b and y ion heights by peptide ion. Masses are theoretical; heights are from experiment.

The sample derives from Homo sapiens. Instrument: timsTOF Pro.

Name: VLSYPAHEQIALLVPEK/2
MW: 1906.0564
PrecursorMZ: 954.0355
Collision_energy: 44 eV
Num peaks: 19
276.155 26 y2
300.192 16 b3
373.208 100 y3
463.255 35 b4
472.277 38 y4
560.308 6 b5
585.361 26 y5
631.345 12 b6
698.445 19 y6
768.404 21 b7
769.482 12 y7
897.446 12 b8
1025.505 6 b9
1139.667 7 y10
1209.626 25 b11
1322.710 27 b12
1435.794 12 b13
1444.816 21 y13
1534.863 12 b14

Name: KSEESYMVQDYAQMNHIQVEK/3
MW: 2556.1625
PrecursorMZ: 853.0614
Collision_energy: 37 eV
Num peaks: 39
276.155 46 y2
345.177 35 b3
375.224 52 y3
428.181 20 b7^2
474.219 53 b4
477.715 32 b8^2
499.758 54 y8^2
503.282 50 y4
561.251 70 b5
563.787 65 y9^2
599.258 44 b10^2
599.306 100 y10^2
616.366 42 y5
680.790 31 b11^2
680.838 85 y11^2
716.308 42 b12^2
724.315 37 b6
738.351 32 y12^2
753.425 27 y6
780.338 49 b13^2
802.380 20 y13^2
851.914 46 y14^2
855.355 36 b7
867.468 30 y7
917.435 21 y15^2
954.424 78 b8
971.409 41 b16^2
998.509 44 y8
998.966 35 y16^2
1027.951 41 b17^2
1042.482 26 y17^2
1082.482 10 b9
1091.980 18 b18^2
1126.567 20 y9
1171.525 18 y19^2
1197.509 10 b10
1197.604 22 y10
1206.036 38 b20^2
1215.041 36 y20^2

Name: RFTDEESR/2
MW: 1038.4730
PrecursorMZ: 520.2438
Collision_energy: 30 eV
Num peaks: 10
262.151 26 y2
391.194 24 y3
520.236 18 y4
520.251 100 b4
635.263 17 y5
649.294 21 b5
736.311 27 y6
778.337 23 b6
865.369 3 b7
883.379 8 y7

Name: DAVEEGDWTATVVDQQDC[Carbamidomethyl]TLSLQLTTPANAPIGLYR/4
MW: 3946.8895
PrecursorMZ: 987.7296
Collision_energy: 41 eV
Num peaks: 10
536.301 81 y10^2
544.225 88 b5
586.825 100 y11^2
716.273 54 b7
718.425 42 y6
902.353 63 b8
1071.595 60 y10
1172.642 43 y11
1373.622 46 b13
1488.649 34 b14

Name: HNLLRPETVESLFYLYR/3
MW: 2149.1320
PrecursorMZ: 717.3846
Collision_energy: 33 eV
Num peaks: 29
252.109 74 b2
317.693 62 b5^2
338.182 46 y2
365.193 75 b3
430.741 72 b7^2
451.266 100 y3
478.277 96 b4
481.261 74 y7^2
481.264 88 b8^2
530.799 75 b9^2
595.316 78 y9^2
595.320 68 b10^2
614.330 81 y4
634.378 37 b5
638.836 69 b11^2
695.378 78 b12^2
758.888 43 y12^2
761.398 90 y5
768.912 94 b13^2
836.938 66 y13^2
850.444 18 b14^2
874.482 54 y6
893.480 81 y14^2
950.022 93 y15^2
961.514 34 y7
961.521 59 b8
1007.044 93 y16^2
1090.557 76 y8
1290.673 56 y10

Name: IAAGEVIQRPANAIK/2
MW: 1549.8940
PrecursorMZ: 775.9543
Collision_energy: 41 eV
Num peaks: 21
256.166 99 b3
260.197 100 y2
313.187 73 b4
331.234 16 y3
442.230 70 b5
445.277 53 y4
516.314 28 y5
541.298 54 b6
613.367 67 y6
654.382 16 b7
769.468 49 y7
782.441 54 b8
897.526 42 y8
938.542 19 b9
1010.611 58 y9
1106.632 14 b11
1109.679 32 y10
1291.712 43 b13
1295.743 42 y12
1366.780 28 y13
1404.796 30 b14

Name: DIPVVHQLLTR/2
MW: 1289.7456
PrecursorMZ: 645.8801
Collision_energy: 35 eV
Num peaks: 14
229.118 29 b2
276.167 23 y2
326.171 24 b3
389.251 38 y3
425.239 31 b4
502.335 35 y4
524.308 13 b5
630.393 85 y5
767.452 100 y6
789.425 25 b7
866.521 80 y7
902.509 6 b8
965.589 36 y8
1062.642 47 y9

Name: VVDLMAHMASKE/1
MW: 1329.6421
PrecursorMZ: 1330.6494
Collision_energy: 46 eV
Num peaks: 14
314.171 77 b3
427.255 35 b4
558.296 42 b5
565.265 100 y5
629.333 58 b6
702.324 82 y6
766.392 87 b7
773.361 19 y7
897.432 98 b8
904.402 16 y8
968.469 16 b9
1017.486 18 y9
1132.513 65 y10
1183.596 19 b11

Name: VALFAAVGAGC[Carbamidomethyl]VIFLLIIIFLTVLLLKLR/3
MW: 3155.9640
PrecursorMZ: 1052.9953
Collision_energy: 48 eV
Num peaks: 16
284.197 66 b3
416.298 87 y3
502.302 17 b5
573.340 32 b6
608.413 95 y10^2
672.408 100 b7
721.497 87 y12^2
729.429 38 b8
891.123 28 y15^2
1070.734 58 y18^2
1150.749 43 y19^2
1179.260 63 y20^2
1215.819 17 y10
1243.289 14 y22^2
1292.823 50 y23^2
1328.903 28 y11

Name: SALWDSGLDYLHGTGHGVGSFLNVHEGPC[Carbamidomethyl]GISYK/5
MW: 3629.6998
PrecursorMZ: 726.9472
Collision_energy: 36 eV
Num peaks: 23
199.108 36 y3^2
272.160 65 b3
397.208 100 y3
458.240 81 b4
567.314 27 y5
573.267 95 b5
574.264 71 y10^2
623.798 46 y11^2
680.819 50 y12^2
727.344 81 y6
737.361 75 y13^2
824.397 31 y7
830.404 43 b8
881.419 99 y8
882.922 12 y16^2
945.431 74 b9
960.967 74 y18^2
1010.461 31 y9
1058.007 65 y20^2
1137.042 14 y22^2
1147.520 54 y10
1246.589 45 y11
1473.715 12 y13

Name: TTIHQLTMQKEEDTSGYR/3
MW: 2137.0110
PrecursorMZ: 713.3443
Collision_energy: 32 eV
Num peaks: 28
203.103 43 b2
395.204 14 y3
453.246 70 b4
478.701 52 y8^2
482.236 28 y4
527.771 40 b9^2
542.749 54 y9^2
581.304 34 b5
583.283 35 y5
591.819 32 b10^2
606.778 16 y10^2
656.340 30 b11^2
672.298 27 y11^2
694.388 24 b6
698.310 32 y6
720.861 56 b12^2
722.822 30 y12^2
778.375 43 b13^2
779.364 100 y13^2
795.436 38 b7
827.353 61 y7
843.394 32 y14^2
911.923 44 y15^2
926.476 30 b8
956.396 68 y8
968.465 15 y16^2
1054.535 60 b9
1084.491 21 y9

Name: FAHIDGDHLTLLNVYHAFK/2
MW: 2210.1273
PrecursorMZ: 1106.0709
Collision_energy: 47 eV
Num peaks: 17
356.172 100 b3
365.218 44 y3
469.256 27 b4
502.277 48 y4
584.283 64 b5
665.341 29 y5
756.331 53 b7
764.409 11 y6
878.452 43 y7
893.390 12 b8
991.536 45 y8
1006.474 24 b9
1104.620 66 y9
1107.522 50 b10
1205.668 77 y10
1318.752 48 y11
1455.811 25 y12